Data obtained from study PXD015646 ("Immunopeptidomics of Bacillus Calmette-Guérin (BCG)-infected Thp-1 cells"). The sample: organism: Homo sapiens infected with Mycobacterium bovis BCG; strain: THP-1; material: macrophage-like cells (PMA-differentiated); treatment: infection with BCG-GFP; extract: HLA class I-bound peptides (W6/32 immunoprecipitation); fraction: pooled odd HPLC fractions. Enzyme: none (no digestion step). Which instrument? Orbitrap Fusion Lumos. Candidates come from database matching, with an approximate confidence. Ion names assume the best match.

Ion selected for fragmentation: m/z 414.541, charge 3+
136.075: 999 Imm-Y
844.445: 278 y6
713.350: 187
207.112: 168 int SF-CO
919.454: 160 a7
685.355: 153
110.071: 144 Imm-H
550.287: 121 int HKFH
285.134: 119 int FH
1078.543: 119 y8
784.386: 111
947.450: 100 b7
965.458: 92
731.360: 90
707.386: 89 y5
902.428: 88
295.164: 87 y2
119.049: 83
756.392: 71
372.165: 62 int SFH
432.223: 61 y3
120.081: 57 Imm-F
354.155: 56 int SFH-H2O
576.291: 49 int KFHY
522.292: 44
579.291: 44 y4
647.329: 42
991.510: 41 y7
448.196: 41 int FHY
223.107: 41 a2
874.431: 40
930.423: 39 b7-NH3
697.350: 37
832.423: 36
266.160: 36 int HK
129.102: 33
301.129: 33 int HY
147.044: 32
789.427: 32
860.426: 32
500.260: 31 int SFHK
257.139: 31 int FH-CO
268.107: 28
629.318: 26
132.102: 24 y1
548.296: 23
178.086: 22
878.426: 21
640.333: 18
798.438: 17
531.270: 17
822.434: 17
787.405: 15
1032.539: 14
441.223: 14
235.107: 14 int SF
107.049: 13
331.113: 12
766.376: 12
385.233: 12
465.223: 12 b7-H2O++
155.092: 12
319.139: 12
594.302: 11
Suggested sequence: YSFHKFHYL
Est. probability: 99%
Modified residues: none
Formula: C63H80N14O13
Intensity explained: 67%
Bond coverage: 8 of 8
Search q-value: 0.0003
Protein match: HLA class II histocompatibility antigen, DP alpha 1 chain (HLA-DPA1, P20036)